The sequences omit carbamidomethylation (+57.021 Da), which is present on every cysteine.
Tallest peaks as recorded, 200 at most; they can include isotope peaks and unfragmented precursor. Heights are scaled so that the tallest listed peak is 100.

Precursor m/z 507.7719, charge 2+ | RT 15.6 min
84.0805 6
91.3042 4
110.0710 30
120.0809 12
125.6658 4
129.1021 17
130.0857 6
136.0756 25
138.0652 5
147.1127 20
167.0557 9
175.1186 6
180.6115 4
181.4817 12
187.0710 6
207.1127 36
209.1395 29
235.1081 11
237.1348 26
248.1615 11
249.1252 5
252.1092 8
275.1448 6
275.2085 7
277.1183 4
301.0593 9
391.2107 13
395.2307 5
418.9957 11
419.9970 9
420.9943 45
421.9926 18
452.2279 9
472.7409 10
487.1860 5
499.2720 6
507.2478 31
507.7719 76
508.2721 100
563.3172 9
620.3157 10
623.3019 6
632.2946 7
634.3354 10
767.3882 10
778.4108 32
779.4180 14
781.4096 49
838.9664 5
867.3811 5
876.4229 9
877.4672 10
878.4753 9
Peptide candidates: {"HVTNPAFTK": "almost certain, 99%"}
Chemical formula: C46H71N13O13
Theoretical neutral mass: 1013.5294 Da
Mass error: -0.2 ppm
Measured neutral mass: 1013.529 Da
Stretches of unproven order: T3-N4
Fragment matches:
147.11	y1
248.16	y2
395.23	y3
563.32	y5
778.41	y7
877.47	y8
237.13	b2
452.23	b4
275.14	b5++
620.32	b6
767.39	b7
129.10	y1-H2O
130.09	y1-NH3
209.14	a2
507.77	parent++
84.08	imm(K-NH3)
110.07	imm(H)
120.08	imm(F)
779.42	y7 13C
878.48	y8 13C

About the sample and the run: Sample origin: Homo sapiens. The enzyme used for digestion was trypsin. Instrument of acquisition: Orbitrap Eclipse.